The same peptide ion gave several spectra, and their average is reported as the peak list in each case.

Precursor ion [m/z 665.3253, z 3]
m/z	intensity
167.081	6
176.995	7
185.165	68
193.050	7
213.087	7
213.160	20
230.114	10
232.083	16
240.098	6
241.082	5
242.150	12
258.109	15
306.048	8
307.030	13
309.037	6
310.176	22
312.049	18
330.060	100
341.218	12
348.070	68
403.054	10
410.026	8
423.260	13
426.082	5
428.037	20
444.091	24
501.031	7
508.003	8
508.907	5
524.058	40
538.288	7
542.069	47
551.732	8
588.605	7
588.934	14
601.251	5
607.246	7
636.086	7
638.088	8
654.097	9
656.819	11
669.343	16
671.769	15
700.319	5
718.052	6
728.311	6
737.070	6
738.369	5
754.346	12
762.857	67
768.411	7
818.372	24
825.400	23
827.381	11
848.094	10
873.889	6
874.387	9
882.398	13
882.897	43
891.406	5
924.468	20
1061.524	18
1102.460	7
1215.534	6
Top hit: VLQEPDNHHVSAEDLYK
Reliability: firm, 99%
Other possibilities: none close
Cleavages seen: 11 of 16
From protein: Ferric uptake regulation protein (fur, P0A9A9)
Location: 25-41
Order not shown by the fragments: V1-L2, P5-D6, N7-H8, A12-E13, Y16-K17
Annotation:
310.176	y2
423.260	y3
538.288	y4
738.369	y6
825.400	y7
924.468	y8
1061.524	y9
656.819	y11(2+)
762.857	y13(2+)
827.381	y14(2+)
891.406	y15(2+)
213.160	b2
341.218	b3
754.346	y13-17(2+)
818.372	y14-18(2+)
882.398	y15-18(2+)
882.897	y15-17(2+)
185.165	a2
601.251	internal PDNHH
700.319	internal PDNHHV

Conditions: Taxon: Escherichia coli. Ion dissociation was performed by HCD.